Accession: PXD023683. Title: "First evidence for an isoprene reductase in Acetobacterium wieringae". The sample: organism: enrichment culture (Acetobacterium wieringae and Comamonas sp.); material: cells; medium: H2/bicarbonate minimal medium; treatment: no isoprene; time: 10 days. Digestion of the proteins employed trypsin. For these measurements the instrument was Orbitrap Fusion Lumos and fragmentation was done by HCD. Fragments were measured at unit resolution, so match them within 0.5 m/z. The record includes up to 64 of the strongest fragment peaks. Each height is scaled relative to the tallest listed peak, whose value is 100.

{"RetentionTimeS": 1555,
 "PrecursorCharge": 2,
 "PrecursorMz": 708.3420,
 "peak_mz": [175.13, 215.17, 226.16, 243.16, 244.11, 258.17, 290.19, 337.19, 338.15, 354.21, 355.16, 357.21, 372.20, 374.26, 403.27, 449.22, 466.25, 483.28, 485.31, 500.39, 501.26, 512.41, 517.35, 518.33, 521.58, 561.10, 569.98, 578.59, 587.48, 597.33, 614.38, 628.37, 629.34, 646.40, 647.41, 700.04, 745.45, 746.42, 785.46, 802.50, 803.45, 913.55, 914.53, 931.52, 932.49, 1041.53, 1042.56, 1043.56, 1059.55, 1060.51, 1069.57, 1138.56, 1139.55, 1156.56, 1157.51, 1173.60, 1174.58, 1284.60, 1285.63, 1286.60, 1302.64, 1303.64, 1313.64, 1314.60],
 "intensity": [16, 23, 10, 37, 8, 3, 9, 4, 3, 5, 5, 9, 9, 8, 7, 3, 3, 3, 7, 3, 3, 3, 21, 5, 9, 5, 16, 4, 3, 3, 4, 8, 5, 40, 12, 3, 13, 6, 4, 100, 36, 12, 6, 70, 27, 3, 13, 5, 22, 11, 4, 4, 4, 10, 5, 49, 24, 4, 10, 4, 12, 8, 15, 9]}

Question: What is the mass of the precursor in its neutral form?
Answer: Evaluating 2 × (m/z − 1.00728) gives 1414.669 Da.

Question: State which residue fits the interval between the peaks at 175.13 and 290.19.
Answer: Gap of 115.06 observed, consistent with residue mass 115.03 for aspartate (D).

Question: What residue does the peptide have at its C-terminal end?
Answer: R (arginine).

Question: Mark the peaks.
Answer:
ion	m/z
y1	175.13
y2	290.19
y3	403.27
y4	517.35
y5	646.40
y6	745.45
y7	802.50
y8	931.52
y8(2+)	466.25
y9	1059.55
y10	1173.60
y10(2+)	587.48
y11	1302.64
b2	243.16
b3	357.21
b4	485.31
b5	614.38
y4-NH3	500.39
y5-H2O	628.37
y7-NH3	785.46
y8-H2O	913.55
y9-H2O	1041.53
y9-NH3	1042.56
y10-NH3	1156.56
y11-H2O	1284.60
y11-NH3	1285.63
b2-NH3	226.16
b5-NH3	597.33
a2	215.17
y4 iso1	518.33
y5 iso1	647.41
y6 iso1	746.42
y7 iso1	803.45
y8 iso1	932.49
y9-NH3 iso1	1043.56
y9 iso1	1060.51
y10-NH3 iso1	1157.51
y10 iso1	1174.58
y11-NH3 iso1	1286.60
y11 iso1	1303.64

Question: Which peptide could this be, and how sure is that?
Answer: IENQEGVENIDR
Reliability: very high, 99%
Close rivals: none